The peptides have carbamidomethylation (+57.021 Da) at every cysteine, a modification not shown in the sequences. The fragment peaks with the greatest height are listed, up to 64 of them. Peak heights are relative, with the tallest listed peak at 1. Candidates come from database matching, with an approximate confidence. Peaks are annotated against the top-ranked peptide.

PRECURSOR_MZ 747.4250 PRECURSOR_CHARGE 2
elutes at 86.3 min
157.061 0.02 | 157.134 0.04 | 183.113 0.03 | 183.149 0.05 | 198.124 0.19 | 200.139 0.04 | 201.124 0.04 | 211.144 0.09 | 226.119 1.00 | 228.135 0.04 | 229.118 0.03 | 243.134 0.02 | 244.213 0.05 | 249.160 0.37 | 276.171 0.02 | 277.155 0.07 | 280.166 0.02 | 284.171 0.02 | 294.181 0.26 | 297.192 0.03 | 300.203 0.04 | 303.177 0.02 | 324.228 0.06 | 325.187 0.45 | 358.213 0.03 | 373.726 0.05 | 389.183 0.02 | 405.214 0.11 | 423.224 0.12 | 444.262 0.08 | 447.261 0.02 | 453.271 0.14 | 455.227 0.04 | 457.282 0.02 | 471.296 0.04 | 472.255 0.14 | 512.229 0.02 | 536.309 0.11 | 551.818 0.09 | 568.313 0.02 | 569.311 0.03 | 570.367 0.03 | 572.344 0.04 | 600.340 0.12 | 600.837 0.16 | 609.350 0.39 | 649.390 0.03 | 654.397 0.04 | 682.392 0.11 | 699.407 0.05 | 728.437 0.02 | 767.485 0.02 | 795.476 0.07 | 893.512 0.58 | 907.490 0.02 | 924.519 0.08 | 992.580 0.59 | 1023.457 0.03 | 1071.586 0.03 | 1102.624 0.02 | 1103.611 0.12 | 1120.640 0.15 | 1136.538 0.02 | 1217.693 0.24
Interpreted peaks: 294.181 = y2; 423.224 = y3; 536.309 = y4; 649.390 = y5; 373.726 = y6++; 893.512 = y7; 447.261 = y7++; 992.580 = y8; 1120.640 = y9; 1217.693 = y10; 609.350 = y10++; 277.155 = b2; 276.171 = y2-H2O; 405.214 = y3-H2O; 728.437 = y6-H2O; 1102.624 = y9-H2O; 1103.611 = y9-NH3; 551.818 = y9-H2O++; 600.340 = y10-H2O++; 600.837 = y10-NH3++; 249.160 = a2; 183.149 = internal PL-CO; 198.124 = internal PQ-CO; 200.139 = internal QV-CO; 211.144 = internal PL; 226.119 = internal PQ; 228.135 = internal QV; 243.134 = internal IE; 324.228 = internal PLI; 325.187 = internal PQV; 358.213 = internal FPL; 389.183 = internal YPQ; 453.271 = internal PLIE; 457.282 = internal VFPL; 471.296 = internal FPLI; 472.255 = internal PQVF; 569.311 = internal PQVFP; 682.392 = internal PQVFPL
Best match: LYPQVFPLIEFK
Posterior probability: 99%
PTMs: none; Elemental formula: C76H112N14O17; Calculated mass: 1492.8330 Da; Error: +1.6 ppm; Bond coverage: 9 of 11; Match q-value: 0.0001; Observed mass: 1492.835 Da; Order not shown by the fragments: L1-Y2, F11-K12

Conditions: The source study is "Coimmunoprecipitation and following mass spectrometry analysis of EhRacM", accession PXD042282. Sample organism: Entamoeba histolytica HM-1:IMSS. Sample conditions: strain: HM-1:IMSS; material: trophozoites; genotype: HA-EhRacM overexpression; treatment: DSP crosslinking; medium: BIS medium; extract: anti-HA co-immunoprecipitation eluate. The proteins underwent trypsin digestion. Instrument = Orbitrap Fusion Lumos.